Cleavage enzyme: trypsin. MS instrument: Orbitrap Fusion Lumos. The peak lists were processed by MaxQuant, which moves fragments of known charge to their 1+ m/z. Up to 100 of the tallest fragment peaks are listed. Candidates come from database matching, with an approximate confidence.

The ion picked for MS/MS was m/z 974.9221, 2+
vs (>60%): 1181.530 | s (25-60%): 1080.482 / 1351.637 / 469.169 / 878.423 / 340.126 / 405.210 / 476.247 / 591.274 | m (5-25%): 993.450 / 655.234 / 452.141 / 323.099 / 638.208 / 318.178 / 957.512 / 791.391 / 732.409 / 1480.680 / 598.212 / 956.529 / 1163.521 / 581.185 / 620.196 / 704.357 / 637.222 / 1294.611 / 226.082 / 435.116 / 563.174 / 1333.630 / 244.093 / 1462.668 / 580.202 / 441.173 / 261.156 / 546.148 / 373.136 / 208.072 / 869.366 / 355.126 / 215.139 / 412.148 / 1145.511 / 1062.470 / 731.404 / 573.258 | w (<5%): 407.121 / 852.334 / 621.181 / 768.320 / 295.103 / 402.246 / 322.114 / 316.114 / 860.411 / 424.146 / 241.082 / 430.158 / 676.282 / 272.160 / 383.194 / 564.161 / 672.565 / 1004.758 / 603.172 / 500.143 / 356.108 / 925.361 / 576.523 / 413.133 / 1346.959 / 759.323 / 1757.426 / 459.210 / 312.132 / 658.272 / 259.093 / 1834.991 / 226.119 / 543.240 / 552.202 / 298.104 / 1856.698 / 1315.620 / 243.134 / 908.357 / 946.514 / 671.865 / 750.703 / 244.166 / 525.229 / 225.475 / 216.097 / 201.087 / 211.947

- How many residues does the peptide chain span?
  It contains 19 residues.

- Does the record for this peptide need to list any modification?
  Yes, specifically cyclisation to pyroglutamate on the N-terminus.

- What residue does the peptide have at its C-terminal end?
  K, that is, lysine.

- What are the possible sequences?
  [-17.0265]-QNNEEGLTSDSSLDASGNK (very high)

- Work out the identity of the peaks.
  208.072: b2-H2O
215.139: internal-LT
216.097: internal-ASG
226.082: b2
241.082: internal-EE-H2O
244.093: internal-NE
259.093: internal-EE
261.156: y2
272.160: internal-GLT
298.104: internal-EEG-H2O
312.132: a3
316.114: internal-EEG
318.178: y3
322.114: b3-H2O
323.099: b3-NH3
340.126: b3
355.126: internal-NEE-H2O
373.136: internal-NEE
405.210: y4
430.158: internal-NEEG
441.173: a4
452.141: b4-NH3
469.169: b4
476.247: y5
573.258: y6-H2O
580.202: b5-H2O
581.185: b5-NH3
591.274: y6
598.212: b5
637.222: b6-H2O
638.208: b6-NH3
655.234: b6
704.357: y7
768.320: b7
791.391: y8
852.334: b8-NH3
860.411: y9-H2O
869.366: b8
878.423: y9
993.450: y10
1062.470: y11-H2O
1080.482: y11
1163.521: y12-H2O
1181.530: y12
1294.611: y13
1333.630: y14-H2O
1351.637: y14
1462.668: y15-H2O
1480.680: y15

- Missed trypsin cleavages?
  No missed sites.

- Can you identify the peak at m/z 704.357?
  At m/z 704.357: y7, corresponding to the last 7 residues (LDASGNK), charge 1+.